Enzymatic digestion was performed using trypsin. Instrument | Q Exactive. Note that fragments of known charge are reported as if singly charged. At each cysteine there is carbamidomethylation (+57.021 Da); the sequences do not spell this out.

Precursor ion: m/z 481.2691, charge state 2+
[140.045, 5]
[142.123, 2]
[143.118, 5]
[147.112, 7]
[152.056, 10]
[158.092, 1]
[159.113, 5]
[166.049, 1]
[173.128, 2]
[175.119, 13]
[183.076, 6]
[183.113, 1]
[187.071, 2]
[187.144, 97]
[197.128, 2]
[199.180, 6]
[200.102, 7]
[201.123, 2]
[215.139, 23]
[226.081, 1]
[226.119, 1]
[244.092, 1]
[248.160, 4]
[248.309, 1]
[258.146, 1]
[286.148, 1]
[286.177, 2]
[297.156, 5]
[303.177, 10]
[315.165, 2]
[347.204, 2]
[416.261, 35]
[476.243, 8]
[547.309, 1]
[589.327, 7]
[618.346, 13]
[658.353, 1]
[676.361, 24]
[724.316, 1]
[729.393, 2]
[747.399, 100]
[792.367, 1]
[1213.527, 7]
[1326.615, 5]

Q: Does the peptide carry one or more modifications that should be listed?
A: No modifications to list.

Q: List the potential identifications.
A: TIASLEATR
Confidence in the match: 99%
Close rivals: none found

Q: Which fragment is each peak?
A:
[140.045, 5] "n/a"
[142.123, 2] "n/a"
[143.118, 5] "n/a"
[147.112, 7] "n/a"
[152.056, 10] "n/a"
[158.092, 1] "y1-NH3"
[159.113, 5] "n/a"
[166.049, 1] "n/a"
[173.128, 2] "int(SL-CO)"
[175.119, 13] "y1"
[183.076, 6] "n/a"
[183.113, 1] "int(SL-H2O)"
[187.071, 2] "n/a"
[187.144, 97] "a2"
[197.128, 2] "b2-H2O"
[199.180, 6] "n/a"
[200.102, 7] "n/a"
[201.123, 2] "int(SL)"
[215.139, 23] "b2"
[226.081, 1] "n/a"
[226.119, 1] "n/a"
[244.092, 1] "n/a"
[248.160, 4] "n/a"
[248.309, 1] "n/a"
[258.146, 1] "n/a"
[286.148, 1] "n/a"
[286.177, 2] "b3"
[297.156, 5] "n/a"
[303.177, 10] "n/a"
[315.165, 2] "n/a"
[347.204, 2] "y3"
[416.261, 35] "n/a"
[476.243, 8] "y4"
[547.309, 1] "n/a"
[589.327, 7] "y5"
[618.346, 13] "n/a"
[658.353, 1] "y6-H2O"
[676.361, 24] "y6"
[724.316, 1] "n/a"
[729.393, 2] "y7-H2O"
[747.399, 100] "y7"
[792.367, 1] "n/a"
[1213.527, 7] "n/a"
[1326.615, 5] "n/a"